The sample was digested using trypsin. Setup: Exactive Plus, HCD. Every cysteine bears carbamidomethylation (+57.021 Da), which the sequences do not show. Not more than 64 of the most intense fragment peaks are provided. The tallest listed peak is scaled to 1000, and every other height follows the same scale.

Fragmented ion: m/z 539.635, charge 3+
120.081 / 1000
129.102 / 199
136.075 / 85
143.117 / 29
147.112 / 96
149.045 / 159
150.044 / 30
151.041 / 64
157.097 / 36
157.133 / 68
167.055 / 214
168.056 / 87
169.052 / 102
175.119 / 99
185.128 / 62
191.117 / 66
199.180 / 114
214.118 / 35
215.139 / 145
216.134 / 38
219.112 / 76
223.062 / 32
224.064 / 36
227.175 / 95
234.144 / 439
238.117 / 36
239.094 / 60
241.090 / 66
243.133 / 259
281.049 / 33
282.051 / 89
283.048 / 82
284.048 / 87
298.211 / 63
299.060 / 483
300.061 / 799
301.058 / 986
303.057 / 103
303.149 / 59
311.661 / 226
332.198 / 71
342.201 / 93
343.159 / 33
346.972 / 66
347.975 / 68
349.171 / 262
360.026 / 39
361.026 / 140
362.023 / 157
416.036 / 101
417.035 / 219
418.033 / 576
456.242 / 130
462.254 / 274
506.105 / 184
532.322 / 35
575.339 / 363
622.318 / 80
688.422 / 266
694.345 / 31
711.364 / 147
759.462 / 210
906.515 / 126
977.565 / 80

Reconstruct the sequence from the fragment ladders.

The precursor is at m/z 539.635, its charge is 3+, and its neutral mass is 1615.883 Da.

y series read C-terminus first; origin at water plus a proton (19.018):
y1 147.112: +128.094 = K
y2 234.144: +87.032 = S
y3 349.171: +115.027 = D
y4 462.254: +113.083 = L/I
y5 575.339: +113.085 = L/I
y6 688.422: +113.083 = L/I
y7 759.462: +71.040 = A
y9 977.565: +218.103 = maybe A + F; order not shown
The gap from the last y ion to the whole peptide (MH+) is 639.33, which corresponds to an unassigned stretch

b series from the N-terminal end, starting value H+ (1.007):
b2 243.133: +242.126 = maybe E + L/I, or K + N; order not shown
b3 342.201: +99.068 = V
b4 456.242: +114.041 = N
b 711.364: +255.122 = an unassigned stretch

b 456.242 plus y 977.565 differs from the neutral mass plus two protons by 184.09 = maybe P + S; order not shown
b 711.364 plus y 977.565 differs from the neutral mass plus two protons by 71.03 = A
b 711.364 plus y 759.462 differs from the neutral mass plus two protons by 147.07 = F

So far the sequence reads <242.126>VN<184.09>AFALLLDSK, with masses in place of the unread parts. L = Leu or Ile.

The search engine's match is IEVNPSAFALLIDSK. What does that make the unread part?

- IE: calculated 242.127, observed 242.126
- PS: calculated 184.085, observed 184.09
Its calculated mass is 1615.882 Da, and the precursor gives 1615.883.

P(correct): 0.99
Labelled peaks:
120.081 Imm-F
129.102 y1-H2O
147.112 y1
215.139 a2
216.134 y2-H2O
234.144 y2
243.133 b2
298.211 int. ALL
332.198 int. FAL
342.201 b3
343.159 int. EVN
349.171 y3
456.242 b4
462.254 y4
575.339 y5
622.318 b6-H2O
688.422 y6
694.345 b7-NH3
711.364 b7
759.462 y7
977.565 y9